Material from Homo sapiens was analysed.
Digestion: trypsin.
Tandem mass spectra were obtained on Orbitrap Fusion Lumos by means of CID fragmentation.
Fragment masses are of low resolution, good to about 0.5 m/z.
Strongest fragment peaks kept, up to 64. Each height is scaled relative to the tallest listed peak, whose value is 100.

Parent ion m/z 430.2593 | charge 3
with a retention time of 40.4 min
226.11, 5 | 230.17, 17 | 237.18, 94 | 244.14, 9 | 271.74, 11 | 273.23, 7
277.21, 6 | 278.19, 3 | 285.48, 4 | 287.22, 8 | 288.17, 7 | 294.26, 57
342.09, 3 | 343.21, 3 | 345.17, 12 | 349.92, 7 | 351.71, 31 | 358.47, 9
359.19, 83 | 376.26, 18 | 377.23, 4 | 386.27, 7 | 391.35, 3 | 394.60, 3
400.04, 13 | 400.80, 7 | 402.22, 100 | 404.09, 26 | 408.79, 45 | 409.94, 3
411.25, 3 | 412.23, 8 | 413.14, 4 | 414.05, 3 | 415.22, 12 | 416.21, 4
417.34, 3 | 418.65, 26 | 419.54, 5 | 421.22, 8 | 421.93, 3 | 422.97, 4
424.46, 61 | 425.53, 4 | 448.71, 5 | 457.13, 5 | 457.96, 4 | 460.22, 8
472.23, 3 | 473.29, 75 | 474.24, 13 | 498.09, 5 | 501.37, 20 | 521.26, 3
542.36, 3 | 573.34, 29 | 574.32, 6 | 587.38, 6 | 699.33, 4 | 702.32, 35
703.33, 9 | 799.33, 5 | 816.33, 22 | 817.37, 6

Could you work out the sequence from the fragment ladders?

The precursor sits at m/z 430.2593 with charge 3+, so the neutral mass is 1287.756 Da.

The y ladder begins at 19.018 (water plus a proton) and is read from the C-terminus:
y1 376.26: +357.24 = K(+229.16)
y2 473.29: +97.03 = P
y3 587.38: +114.09 = N
Remaining mass between the last y ion and MH+: 701.38 = possibly D + K(+229.16), after taking off the terminal +229.16 (order not shown)

b series, reading in from the N-terminus, initial value a proton (1.007):
b1 359.19: +358.18 = E with the terminal +229.16
b2 460.22: +101.03 = T
b3 573.34: +113.12 = L/I
b4 702.32: +128.98 = E
b5 816.33: +114.01 = N
How far from the last b ion to MH+ minus water? 454.42 = possibly K(+229.16) + P (order not shown)

The match is (+229.16)-ETLENPK(+229.16) (calculated mass 1287.744 Da). Telling L from I takes more than these masses.

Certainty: 99%
Peak annotations: {"y2++": 237.18, "b3++": 287.22, "y3++": 294.26, "b4++": 351.71, "b1": 359.19, "y1": 376.26, "y1 13C": 377.23, "b5++": 408.79, "y5++": 415.22, "parent-H2O+++": 424.46, "b2": 460.22, "y2": 473.29, "y2 13C": 474.24, "b3": 573.34, "b3 13C": 574.32, "y3": 587.38, "b4": 702.32, "b4 13C": 703.33, "b5": 816.33, "b5 13C": 817.37}